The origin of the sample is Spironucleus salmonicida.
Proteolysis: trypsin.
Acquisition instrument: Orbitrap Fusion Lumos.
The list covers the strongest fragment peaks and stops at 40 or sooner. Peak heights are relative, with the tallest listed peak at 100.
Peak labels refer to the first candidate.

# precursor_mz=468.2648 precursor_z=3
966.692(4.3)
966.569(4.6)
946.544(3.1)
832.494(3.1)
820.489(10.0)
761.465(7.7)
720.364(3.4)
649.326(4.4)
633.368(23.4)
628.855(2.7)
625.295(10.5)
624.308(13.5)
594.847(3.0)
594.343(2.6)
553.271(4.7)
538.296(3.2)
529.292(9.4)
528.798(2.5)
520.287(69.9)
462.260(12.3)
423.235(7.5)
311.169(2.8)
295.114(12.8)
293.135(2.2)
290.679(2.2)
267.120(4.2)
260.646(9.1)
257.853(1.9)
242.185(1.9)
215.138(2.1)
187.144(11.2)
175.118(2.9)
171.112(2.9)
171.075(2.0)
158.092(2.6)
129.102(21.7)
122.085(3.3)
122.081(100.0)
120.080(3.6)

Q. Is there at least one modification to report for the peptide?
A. No.

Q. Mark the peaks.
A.
| m/z | ion |
|---|---|
| 520.287 | y4+ |
| 633.368 | y5+ |
| 624.308 | b6-H2O+ |
| 462.260 | p-H2O+++ |
| 625.295 | b6-NH3+ |
| 529.292 | y9-NH3++ |
| 260.646 | y4++ |
| 761.465 | y6+ |
| 423.235 | y3+ |
| 553.271 | b5-H2O+ |
| 120.080 | imm F |
| 832.494 | y7+ |
| 946.544 | y8+ |
| 594.847 | y10++ iso1 |
| 175.118 | y1+ |
| 311.169 | b3-H2O+ |
| 628.855 | y11-H2O++ |
| 594.343 | y10++ |
| 158.092 | y1-NH3+ |
| 528.798 | y9-H2O++ |
| 242.185 | int KL |

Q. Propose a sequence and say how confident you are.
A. QSLQNAKLPTFR
Confidence in the match: almost certain, 99%

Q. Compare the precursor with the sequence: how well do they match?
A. Since the calculated m/z is 468.2649, the error works out to -0.2 ppm.

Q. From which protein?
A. Signal recognition particle receptor subunit alpha homolog (SS50377_16943, V6LR77), residues 282 to 293.